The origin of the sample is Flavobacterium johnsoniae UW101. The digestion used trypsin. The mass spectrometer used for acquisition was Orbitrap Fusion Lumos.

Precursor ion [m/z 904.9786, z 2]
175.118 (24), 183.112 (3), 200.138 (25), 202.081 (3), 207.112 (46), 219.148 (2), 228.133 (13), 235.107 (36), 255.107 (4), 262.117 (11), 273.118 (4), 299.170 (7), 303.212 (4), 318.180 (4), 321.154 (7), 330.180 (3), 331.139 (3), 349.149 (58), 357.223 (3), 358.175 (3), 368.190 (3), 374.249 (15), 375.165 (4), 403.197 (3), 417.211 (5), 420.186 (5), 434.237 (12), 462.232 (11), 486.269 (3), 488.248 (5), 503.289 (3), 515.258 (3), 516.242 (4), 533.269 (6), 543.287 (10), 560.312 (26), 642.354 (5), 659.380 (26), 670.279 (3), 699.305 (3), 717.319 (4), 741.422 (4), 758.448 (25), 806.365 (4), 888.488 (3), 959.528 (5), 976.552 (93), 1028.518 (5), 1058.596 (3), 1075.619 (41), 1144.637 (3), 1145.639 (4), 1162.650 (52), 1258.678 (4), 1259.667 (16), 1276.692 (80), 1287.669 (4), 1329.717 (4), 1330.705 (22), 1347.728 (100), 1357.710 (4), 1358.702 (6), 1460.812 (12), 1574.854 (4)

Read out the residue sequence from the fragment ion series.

The precursor, m/z 904.9786 with charge state 2+, has neutral mass 1807.943 Da.

We read the y series from the C-terminus, starting from water plus a proton (19.018):
y1 175.118: +156.100 = R
y2 303.212: +128.094 = K
y3 374.249: +71.037 = A
y4 503.289: +129.040 = E
y5 560.312: +57.023 = G
y6 659.380: +99.068 = V
y7 758.448: +99.068 = V
y9 976.552: +218.104 = a gap that fits A + F (order open)
y10 1075.619: +99.067 = V
y11 1162.650: +87.031 = S
y12 1276.692: +114.042 = N
y13 1347.728: +71.036 = A
y14 1460.812: +113.084 = L/I
y15 1574.854: +114.042 = N
Step from the last y ion to MH+: 234.10 = a gap that fits A + Y, or F + S, or H + P (order open)

b series, N-terminal residue first, counted from a proton (1.007):
b2 235.107: +234.100 = a gap that fits A + Y, or F + S, or H + P (order open)
b3 349.149: +114.042 = N
b4 462.232: +113.083 = L/I
b5 533.269: +71.037 = A

From these steps alone: <gap 234.100>NLANSV<gap 218.104>VVGEAKR. Read L as L or I.

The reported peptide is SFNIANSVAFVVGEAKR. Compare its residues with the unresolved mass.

234.100 = SF (calculated 234.100)
218.104 = AF (calculated 218.106)
Whole peptide: calculated 1807.958 Da, measured 1807.943.

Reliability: 99%
Annotated peaks:
  175.118 y1
  200.138 int AK
  202.081 int NS
  207.112 a2
  228.133 int NI
  235.107 b2
  255.107 int ANS-H2O
  262.117 int FN
  273.118 int ANS
  299.170 int NIA
  303.212 y2
  318.180 int VAF
  321.154 a3
  331.139 b3-H2O
  349.149 b3
  357.223 y3-NH3
  374.249 y3
  434.237 a4
  462.232 b4
  486.269 y4-NH3
  503.289 y4
  515.258 b5-H2O
  516.242 b5-NH3
  533.269 b5
  543.287 y5-NH3
  560.312 y5
  642.354 y6-NH3
  659.380 y6
  717.319 b7-NH3
  741.422 y7-NH3
  758.448 y7
  888.488 y8-NH3
  959.528 y9-NH3
  976.552 y9
  1058.596 y10-NH3
  1075.619 y10
  1144.637 y11-H2O
  1145.639 y11-H2O 13C
  1162.650 y11
  1258.678 y12-H2O
  1259.667 y12-NH3
  1276.692 y12
  1329.717 y13-H2O
  1330.705 y13-NH3
  1347.728 y13
  1460.812 y14
  1574.854 y15